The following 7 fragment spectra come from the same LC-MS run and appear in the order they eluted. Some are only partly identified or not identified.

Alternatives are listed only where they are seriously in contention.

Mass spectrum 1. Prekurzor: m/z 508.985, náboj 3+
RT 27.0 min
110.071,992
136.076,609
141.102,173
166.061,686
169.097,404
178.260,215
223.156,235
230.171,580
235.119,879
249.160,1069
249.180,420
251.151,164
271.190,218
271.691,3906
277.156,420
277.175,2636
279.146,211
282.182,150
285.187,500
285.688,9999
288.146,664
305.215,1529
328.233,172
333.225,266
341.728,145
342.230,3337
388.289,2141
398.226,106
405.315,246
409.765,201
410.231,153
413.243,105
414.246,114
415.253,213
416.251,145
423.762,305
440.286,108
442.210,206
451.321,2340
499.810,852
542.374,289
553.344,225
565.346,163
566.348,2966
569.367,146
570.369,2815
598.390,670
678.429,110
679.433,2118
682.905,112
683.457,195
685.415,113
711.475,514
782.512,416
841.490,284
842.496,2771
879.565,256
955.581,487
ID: K[TMTpro]HIYIDK[TMTpro]
Reliability: possible, 55%
Runners-up: [TMTpro]-KHIYIDK[TMTpro] - unlikely, 20%; something else - unlikely, 25%
Too few site-determining ions to place the modification firmly.
Assignments, assuming the first: 451.321 -> y1 | 566.348 -> y2 | 679.433 -> y3 | 842.496 -> y4 | 955.581 -> y5 | 570.369 -> b2 | 285.688 -> b2^2+ | 683.457 -> b3 | 342.230 -> b3^2+ | 423.762 -> b4^2+ | 413.243 -> y4-17^2+ | 553.344 -> b2-17 | 277.175 -> b2-17^2+ | 333.225 -> b3-18^2+ | 415.253 -> b4-17^2+ | 405.315 -> a1 | 542.374 -> a2 | 223.156 -> internal HI-28 | 249.160 -> internal IY-28 | 251.151 -> internal HI | 277.156 -> internal IY | 110.071 -> imm H | 136.076 -> imm Y | 305.215 -> whole tag

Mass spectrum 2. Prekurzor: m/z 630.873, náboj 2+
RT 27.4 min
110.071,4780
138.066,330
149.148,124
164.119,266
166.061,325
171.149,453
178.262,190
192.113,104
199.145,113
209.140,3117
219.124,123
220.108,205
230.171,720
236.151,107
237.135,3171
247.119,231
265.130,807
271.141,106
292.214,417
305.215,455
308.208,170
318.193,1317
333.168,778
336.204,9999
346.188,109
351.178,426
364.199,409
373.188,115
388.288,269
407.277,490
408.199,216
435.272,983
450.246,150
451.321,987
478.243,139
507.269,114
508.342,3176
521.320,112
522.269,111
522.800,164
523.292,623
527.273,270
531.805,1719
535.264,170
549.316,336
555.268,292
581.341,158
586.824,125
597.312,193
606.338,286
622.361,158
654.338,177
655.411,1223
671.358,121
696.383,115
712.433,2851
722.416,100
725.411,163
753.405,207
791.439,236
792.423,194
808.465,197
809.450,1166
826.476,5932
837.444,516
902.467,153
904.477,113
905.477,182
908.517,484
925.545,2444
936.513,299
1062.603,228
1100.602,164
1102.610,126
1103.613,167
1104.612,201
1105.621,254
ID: VVHVNGFGK[TMTpro]
Reliability: confident, 99%
Formula: C52[13C]7H94N14[15N]2O14 | Organism: Mus musculus
Assignments: 451.321 -> y1 | 508.342 -> y2 | 655.411 -> y3 | 712.433 -> y4 | 826.476 -> y5 | 925.545 -> y6 | 1062.603 -> y7 | 531.805 -> y7^2+ | 581.341 -> y8^2+ | 199.145 -> b2 | 336.204 -> b3 | 435.272 -> b4 | 549.316 -> b5 | 606.338 -> b6 | 753.405 -> b7 | 809.450 -> y5-17 | 908.517 -> y6-17 | 523.292 -> y7-17^2+ | 318.193 -> b3-18 | 792.423 -> b8-18 | 171.149 -> a2 | 308.208 -> a3 | 407.277 -> a4 | 521.320 -> a5 | 725.411 -> a7 | 622.361 -> precursor-17^2+ | 209.140 -> internal VH-28 | 237.135 -> internal VH | 271.141 -> internal VNG | 351.178 -> internal HVN | 408.199 -> internal HVNG | 450.246 -> internal VHVN | 110.071 -> imm H | 305.215 -> whole tag

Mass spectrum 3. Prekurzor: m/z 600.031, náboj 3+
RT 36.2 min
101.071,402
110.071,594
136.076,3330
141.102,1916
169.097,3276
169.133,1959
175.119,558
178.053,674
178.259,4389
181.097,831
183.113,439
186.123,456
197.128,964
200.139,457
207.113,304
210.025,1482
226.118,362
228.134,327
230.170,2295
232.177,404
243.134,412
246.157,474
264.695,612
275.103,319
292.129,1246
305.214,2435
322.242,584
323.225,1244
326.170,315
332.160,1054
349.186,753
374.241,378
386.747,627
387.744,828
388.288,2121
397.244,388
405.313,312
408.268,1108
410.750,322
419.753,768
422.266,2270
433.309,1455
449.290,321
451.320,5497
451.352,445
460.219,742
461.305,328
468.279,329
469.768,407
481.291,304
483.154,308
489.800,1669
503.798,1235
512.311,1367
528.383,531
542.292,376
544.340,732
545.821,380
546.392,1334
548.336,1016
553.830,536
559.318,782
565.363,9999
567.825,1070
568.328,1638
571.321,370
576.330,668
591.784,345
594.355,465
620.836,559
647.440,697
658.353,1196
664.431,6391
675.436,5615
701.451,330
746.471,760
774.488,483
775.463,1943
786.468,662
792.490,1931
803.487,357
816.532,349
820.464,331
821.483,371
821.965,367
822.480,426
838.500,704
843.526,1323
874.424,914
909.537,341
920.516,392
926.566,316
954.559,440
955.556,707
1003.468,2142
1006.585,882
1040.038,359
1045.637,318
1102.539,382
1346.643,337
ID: K[TMTpro]LEPAYQVNK[TMTpro]
Reliability: probable, 85%
Runners-up: [TMTpro]-KLEPAYQVNK[TMTpro] - unlikely, 15%
Too few site-determining ions to place the modification firmly.
Formula: C70[13C]14H138N16[15N]4O22 | Organism: Mus musculus
Assignments, assuming the first: 451.320 -> y1 | 565.363 -> y2 | 664.431 -> y3 | 792.490 -> y4 | 955.556 -> y5 | 546.392 -> b2 | 675.436 -> b3 | 386.747 -> b4^2+ | 843.526 -> b5 | 422.266 -> b5^2+ | 1006.585 -> b6 | 503.798 -> b6^2+ | 567.825 -> b7^2+ | 433.309 -> y1-18 | 548.336 -> y2-17 | 775.463 -> y4-17 | 469.768 -> y5-17^2+ | 528.383 -> b2-18 | 264.695 -> b2-18^2+ | 559.318 -> b7-17^2+ | 405.313 -> a1 | 647.440 -> a3 | 594.355 -> precursor-17^3+ | 141.102 -> internal PA-28 | 169.097 -> internal PA | 200.139 -> internal QV-28 | 228.134 -> internal QV | 243.134 -> internal LE | 292.129 -> internal YQ | 332.160 -> internal PAY | 460.219 -> internal PAYQ | 101.071 -> imm Q | 136.076 -> imm Y | 305.214 -> whole tag

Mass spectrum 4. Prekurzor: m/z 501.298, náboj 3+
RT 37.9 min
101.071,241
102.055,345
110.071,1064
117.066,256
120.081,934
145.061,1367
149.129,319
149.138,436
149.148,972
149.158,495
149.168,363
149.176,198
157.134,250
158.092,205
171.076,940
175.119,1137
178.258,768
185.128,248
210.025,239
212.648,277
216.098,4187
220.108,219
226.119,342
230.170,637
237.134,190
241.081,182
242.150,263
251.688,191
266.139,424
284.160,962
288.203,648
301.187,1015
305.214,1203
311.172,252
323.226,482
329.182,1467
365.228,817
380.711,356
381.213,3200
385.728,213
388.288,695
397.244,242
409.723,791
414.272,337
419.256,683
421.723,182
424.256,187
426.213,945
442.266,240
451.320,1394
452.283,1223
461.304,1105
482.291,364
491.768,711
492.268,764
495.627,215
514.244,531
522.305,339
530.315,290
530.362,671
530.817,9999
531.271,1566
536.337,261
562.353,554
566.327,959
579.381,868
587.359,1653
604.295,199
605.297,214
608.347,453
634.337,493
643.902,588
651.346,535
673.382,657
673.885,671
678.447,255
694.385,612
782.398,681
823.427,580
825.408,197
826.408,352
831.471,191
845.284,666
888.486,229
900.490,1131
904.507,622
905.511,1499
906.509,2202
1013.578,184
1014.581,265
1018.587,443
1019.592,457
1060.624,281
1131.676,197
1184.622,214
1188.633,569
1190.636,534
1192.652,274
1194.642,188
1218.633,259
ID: [TMTpro]-FNQEVQK[TMTpro] at M+1
Reliability: probable, 90%
Formula: C55[13C]14H111N13[15N]4O19 | Organism: Mus musculus
Assignments: 451.320 -> y1 | 579.381 -> y2 | 678.447 -> y3 | 452.283 -> b1 | 566.327 -> b2 | 694.385 -> b3 | 823.427 -> b4 | 562.353 -> y2-17 | 101.071 -> imm Q | 102.055 -> imm E | 120.081 -> imm F | 305.214 -> whole tag

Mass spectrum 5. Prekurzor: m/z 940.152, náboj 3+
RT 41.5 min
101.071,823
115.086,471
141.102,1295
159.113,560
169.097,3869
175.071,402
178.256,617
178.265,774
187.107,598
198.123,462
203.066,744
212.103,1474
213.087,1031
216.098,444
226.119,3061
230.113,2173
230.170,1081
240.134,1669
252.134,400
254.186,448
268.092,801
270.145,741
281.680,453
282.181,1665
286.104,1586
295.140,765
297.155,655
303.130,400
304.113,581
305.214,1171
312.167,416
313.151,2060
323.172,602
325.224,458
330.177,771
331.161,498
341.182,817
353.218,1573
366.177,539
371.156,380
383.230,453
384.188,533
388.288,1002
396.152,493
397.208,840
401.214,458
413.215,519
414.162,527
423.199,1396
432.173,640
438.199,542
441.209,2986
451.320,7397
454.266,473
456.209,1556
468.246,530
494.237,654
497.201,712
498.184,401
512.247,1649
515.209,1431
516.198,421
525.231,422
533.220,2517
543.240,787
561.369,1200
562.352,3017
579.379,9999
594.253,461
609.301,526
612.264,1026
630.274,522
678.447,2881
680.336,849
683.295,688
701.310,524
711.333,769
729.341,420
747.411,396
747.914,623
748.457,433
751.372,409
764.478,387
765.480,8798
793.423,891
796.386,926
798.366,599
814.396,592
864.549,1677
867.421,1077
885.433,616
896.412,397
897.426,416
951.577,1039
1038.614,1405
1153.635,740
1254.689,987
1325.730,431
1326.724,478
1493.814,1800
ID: DSTQTPAIAPQSQPAATDSSVSVQK[TMTpro]
Reliability: confident, 99%
Formula: C112[13C]7H197N31[15N]2O45 | Organism: Mus musculus
Assignments: 451.320 -> y1 | 579.379 -> y2 | 678.447 -> y3 | 765.480 -> y4 | 864.549 -> y5 | 951.577 -> y6 | 1038.614 -> y7 | 1153.635 -> y8 | 1254.689 -> y9 | 1325.730 -> y10 | 1493.814 -> y12 | 747.411 -> y12^2+ | 203.066 -> b2 | 304.113 -> b3 | 432.173 -> b4 | 533.220 -> b5 | 630.274 -> b6 | 701.310 -> b7 | 814.396 -> b8 | 885.433 -> b9 | 561.369 -> y2-18 | 562.352 -> y2-17 | 281.680 -> y2-17^2+ | 748.457 -> y4-17 | 286.104 -> b3-18 | 414.162 -> b4-18 | 515.209 -> b5-18 | 516.198 -> b5-17 | 612.264 -> b6-18 | 683.295 -> b7-18 | 796.386 -> b8-18 | 867.421 -> b9-18 | 175.071 -> a2 | 141.102 -> internal PA-28 | 159.113 -> internal SV-28 | 169.097 -> internal PA | 187.107 -> internal SV | 198.123 -> internal PQ-28 | 212.103 -> internal TQ-18 | 216.098 -> internal QS | 226.119 -> internal PQ | 230.113 -> internal TQ | 240.134 -> internal PAA | 252.134 -> internal TPA-18 | 270.145 -> internal TPA | 282.181 -> internal PAI | 295.140 -> internal PQS-18 | 297.155 -> internal APQ | 313.151 -> internal PQS | 331.161 -> internal TQT | 341.182 -> internal PAAT | 353.218 -> internal PAIA | 383.230 -> internal TPAI | 384.188 -> internal APQS | 441.209 -> internal PQSQ | 456.209 -> internal PAATD | 543.240 -> internal PAATDS | 609.301 -> internal PQSQPA | 101.071 -> imm Q | 305.214 -> whole tag | 747.914 -> y12^2+ iso1 | 1326.724 -> y10 iso1

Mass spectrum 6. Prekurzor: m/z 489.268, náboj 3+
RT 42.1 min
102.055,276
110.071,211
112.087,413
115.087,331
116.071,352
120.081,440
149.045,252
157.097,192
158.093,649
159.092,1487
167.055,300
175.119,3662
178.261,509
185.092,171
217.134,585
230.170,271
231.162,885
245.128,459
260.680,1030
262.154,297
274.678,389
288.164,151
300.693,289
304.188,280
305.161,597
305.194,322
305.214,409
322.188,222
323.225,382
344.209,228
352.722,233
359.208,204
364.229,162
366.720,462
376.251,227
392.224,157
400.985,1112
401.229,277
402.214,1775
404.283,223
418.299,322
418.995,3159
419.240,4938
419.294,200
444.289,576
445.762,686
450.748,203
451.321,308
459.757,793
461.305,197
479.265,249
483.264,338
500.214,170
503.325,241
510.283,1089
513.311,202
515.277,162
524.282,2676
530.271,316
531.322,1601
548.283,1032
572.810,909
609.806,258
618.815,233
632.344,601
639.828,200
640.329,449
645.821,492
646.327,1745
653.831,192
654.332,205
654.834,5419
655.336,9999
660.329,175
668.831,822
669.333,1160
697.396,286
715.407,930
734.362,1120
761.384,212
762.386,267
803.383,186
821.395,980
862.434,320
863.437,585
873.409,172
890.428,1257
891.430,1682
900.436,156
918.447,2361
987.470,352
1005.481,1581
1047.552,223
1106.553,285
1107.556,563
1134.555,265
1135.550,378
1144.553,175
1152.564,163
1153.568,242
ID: [TMTpro]-RSPSWEPFR
Reliability: confident, 99%
Formula: C61[13C]7H101N17[15N]2O17 | Organism: Mus musculus
Assignments: 175.119 -> y1 | 322.188 -> y2 | 419.240 -> y3 | 548.283 -> y4 | 734.362 -> y5 | 821.395 -> y6 | 918.447 -> y7 | 1005.481 -> y8 | 231.162 -> b1^2+ | 274.678 -> b2^2+ | 366.720 -> b4^2+ | 459.757 -> b5^2+ | 1047.552 -> b6 | 524.282 -> b6^2+ | 572.810 -> b7^2+ | 158.093 -> y1-17 | 305.161 -> y2-17 | 401.229 -> y3-18 | 402.214 -> y3-17 | 530.271 -> y4-18 | 803.383 -> y6-18 | 900.436 -> y7-18 | 987.470 -> y8-18 | 531.322 -> b2-17 | 715.407 -> b4-17 | 515.277 -> b6-18^2+ | 483.264 -> precursor-18^3+ | 157.097 -> internal SP-28 | 185.092 -> internal SP | 217.134 -> internal PF-28 | 245.128 -> internal PF | 500.214 -> internal PSWE | 102.055 -> imm E | 112.087 -> imm R-17 | 120.081 -> imm F | 159.092 -> imm W | 305.214 -> whole tag

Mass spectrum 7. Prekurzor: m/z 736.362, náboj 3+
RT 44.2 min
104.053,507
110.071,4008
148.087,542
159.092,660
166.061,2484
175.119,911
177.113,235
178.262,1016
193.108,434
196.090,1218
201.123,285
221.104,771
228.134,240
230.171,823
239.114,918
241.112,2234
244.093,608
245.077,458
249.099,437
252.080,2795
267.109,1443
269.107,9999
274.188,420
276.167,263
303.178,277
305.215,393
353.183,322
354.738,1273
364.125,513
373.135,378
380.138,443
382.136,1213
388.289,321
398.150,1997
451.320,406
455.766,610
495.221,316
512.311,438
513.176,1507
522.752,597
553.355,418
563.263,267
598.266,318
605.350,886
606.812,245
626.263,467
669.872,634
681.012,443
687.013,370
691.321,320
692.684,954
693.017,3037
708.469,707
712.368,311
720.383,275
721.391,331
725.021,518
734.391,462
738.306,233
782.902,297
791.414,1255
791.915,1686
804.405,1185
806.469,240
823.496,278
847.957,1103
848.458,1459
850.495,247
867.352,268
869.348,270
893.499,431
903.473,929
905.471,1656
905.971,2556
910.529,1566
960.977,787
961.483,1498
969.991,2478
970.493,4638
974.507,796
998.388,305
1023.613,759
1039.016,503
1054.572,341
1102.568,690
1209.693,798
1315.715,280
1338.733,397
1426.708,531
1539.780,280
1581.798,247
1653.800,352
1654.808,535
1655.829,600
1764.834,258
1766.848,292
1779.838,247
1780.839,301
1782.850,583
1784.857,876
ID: MHEDINEEWISDK[TMTpro]TR
Reliability: confident, 99%
Formula: C88[13C]7H148N24[15N]2O32S | Organism: Mus musculus
Assignments: 175.119 -> y1 | 276.167 -> y2 | 708.469 -> y3 | 354.738 -> y3^2+ | 823.496 -> y4 | 910.529 -> y5 | 455.766 -> y5^2+ | 1023.613 -> y6 | 512.311 -> y6^2+ | 1209.693 -> y7 | 605.350 -> y7^2+ | 1338.733 -> y8 | 669.872 -> y8^2+ | 734.391 -> y9^2+ | 791.414 -> y10^2+ | 847.957 -> y11^2+ | 905.471 -> y12^2+ | 969.991 -> y13^2+ | 692.684 -> y14^3+ | 269.107 -> b2 | 398.150 -> b3 | 513.176 -> b4 | 626.263 -> b5 | 869.348 -> b7 | 998.388 -> b8 | 806.469 -> y4-17 | 893.499 -> y5-17 | 782.902 -> y10-17^2+ | 961.483 -> y13-17^2+ | 380.138 -> b3-18 | 241.112 -> a2 | 598.266 -> a5 | 201.123 -> internal IS | 228.134 -> internal IN | 239.114 -> internal HE-28 | 244.093 -> internal NE | 245.077 -> internal ED | 249.099 -> internal HE-18 | 267.109 -> internal HE | 364.125 -> internal HED-18 | 373.135 -> internal NEE | 382.136 -> internal HED | 495.221 -> internal HEDI | 104.053 -> imm M | 110.071 -> imm H | 159.092 -> imm W | 305.215 -> whole tag | 791.915 -> y10^2+ iso1 | 848.458 -> y11^2+ iso1 | 905.971 -> y12^2+ iso1 | 970.493 -> y13^2+ iso1

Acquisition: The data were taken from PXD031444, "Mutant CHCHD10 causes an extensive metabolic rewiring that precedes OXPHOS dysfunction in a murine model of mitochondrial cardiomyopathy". Taxon: Mus musculus. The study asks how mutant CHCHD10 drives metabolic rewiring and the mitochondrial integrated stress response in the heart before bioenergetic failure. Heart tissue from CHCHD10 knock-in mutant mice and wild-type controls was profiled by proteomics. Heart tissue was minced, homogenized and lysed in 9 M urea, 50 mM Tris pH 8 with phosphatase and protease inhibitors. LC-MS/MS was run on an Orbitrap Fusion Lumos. Conditions of this sample: material: heart. The protease here was trypsin. The mass spectrometer used was Orbitrap Fusion Lumos, with HCD as the fragmentation method.